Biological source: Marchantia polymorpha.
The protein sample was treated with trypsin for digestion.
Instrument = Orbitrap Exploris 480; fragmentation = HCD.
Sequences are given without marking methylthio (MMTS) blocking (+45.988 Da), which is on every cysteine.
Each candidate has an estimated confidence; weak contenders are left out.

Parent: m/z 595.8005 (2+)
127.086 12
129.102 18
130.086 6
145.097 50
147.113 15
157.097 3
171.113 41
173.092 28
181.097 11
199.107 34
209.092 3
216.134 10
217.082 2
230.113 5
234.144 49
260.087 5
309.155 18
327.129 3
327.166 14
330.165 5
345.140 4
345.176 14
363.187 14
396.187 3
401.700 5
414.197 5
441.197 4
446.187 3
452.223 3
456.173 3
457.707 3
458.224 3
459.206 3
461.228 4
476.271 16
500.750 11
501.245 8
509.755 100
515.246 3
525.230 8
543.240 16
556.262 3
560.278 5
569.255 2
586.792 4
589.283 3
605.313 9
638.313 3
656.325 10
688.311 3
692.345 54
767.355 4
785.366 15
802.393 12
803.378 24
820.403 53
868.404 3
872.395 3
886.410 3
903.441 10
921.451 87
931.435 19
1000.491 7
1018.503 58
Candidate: ATPTQSEIESK - highly likely, 90%
Formula: C49H83N13O21
Share of listed intensity explained: 89%
Bonds covered: 10 of 10
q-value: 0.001
Neutral mass: 1189.586 Da
Explained peaks: 147.113 [y1], 234.144 [y2], 363.187 [y3], 476.271 [y4], 605.313 [y5], 692.345 [y6], 820.403 [y7], 921.451 [y8], 461.228 [y8^2], 1018.503 [y9], 509.755 [y9^2], 560.278 [y10^2], 173.092 [b2], 129.102 [y1-H2O], 130.086 [y1-NH3], 216.134 [y2-H2O], 345.176 [y3-H2O], 802.393 [y7-H2O], 803.378 [y7-NH3], 401.700 [y7-H2O^2], 903.441 [y8-H2O], 452.223 [y8-H2O^2], 1000.491 [y9-H2O], 500.750 [y9-H2O^2], 501.245 [y9-NH3^2], 569.255 [b6-NH3], 145.097 [a2], 586.792 [prec-H2O^2], 171.113 [int TP-CO], 181.097 [int TP-H2O], 199.107 [int TP], 217.082 [int SE], 230.113 [int TQ], 309.155 [int PTQ-H2O], 327.129 [int QSE-H2O], 327.166 [int PTQ], 330.165 [int SEI], 345.140 [int QSE], 414.197 [int PTQS], 446.187 [int TQSE], 458.224 [int QSEI], 459.206 [int SEIE], 543.240 [int PTQSE], 656.325 [int PTQSEI]